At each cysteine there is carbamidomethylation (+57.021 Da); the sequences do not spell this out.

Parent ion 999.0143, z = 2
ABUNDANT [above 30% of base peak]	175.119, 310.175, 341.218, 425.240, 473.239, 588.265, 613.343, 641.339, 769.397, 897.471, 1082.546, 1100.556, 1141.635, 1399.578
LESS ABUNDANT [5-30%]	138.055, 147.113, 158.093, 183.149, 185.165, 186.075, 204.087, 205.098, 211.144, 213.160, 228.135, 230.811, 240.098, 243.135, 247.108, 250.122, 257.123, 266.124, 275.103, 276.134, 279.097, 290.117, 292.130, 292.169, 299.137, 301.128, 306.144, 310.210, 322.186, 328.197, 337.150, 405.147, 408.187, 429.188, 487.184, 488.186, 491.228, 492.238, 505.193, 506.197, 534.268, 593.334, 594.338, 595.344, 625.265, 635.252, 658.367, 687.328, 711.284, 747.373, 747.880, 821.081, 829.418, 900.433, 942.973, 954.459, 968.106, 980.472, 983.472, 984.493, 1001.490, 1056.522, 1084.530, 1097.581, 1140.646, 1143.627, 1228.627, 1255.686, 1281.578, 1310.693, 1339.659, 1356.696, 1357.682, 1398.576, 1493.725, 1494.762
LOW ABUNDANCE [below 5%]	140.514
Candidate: LVQYHQMTVPLVDYYK
Estimated probability: 0.99
Modified residues: none; Chemical formula: C94H141N21O25S; Precursor mass error: +0.6 ppm; Explained intensity: 56%; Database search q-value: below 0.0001; Residues whose order the peaks leave open: L1-V2, P10-L11
Fragment ions: 147.113 = y1, 183.149 = PL-28 internal, 185.165 = a2, 211.144 = PL internal, 213.160 = b2, 228.135 = VQ internal, 266.124 = HQ internal, 279.097 = DY internal, 292.130 = QY internal, 301.128 = YH internal, 310.175 = y2, 310.210 = VPL internal, 341.218 = b3, 425.240 = PLVD internal, 429.188 = QYH internal, 473.239 = y3, 492.238 = b8-18^2, 588.265 = y4, 613.343 = a5, 641.339 = b5, 687.328 = y5, 747.373 = y12^2, 747.880 = y12^2+i, 769.397 = b6, 897.471 = y7, 900.433 = b7, 983.472 = b8-18, 1001.490 = b8, 1082.546 = b9-18, 1097.581 = y9, 1100.556 = b9, 1228.627 = y10, 1310.693 = b11, 1339.659 = y11-17, 1356.696 = y11, 1493.725 = y12

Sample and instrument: Protease: trypsin. The fragmentation method was HCD.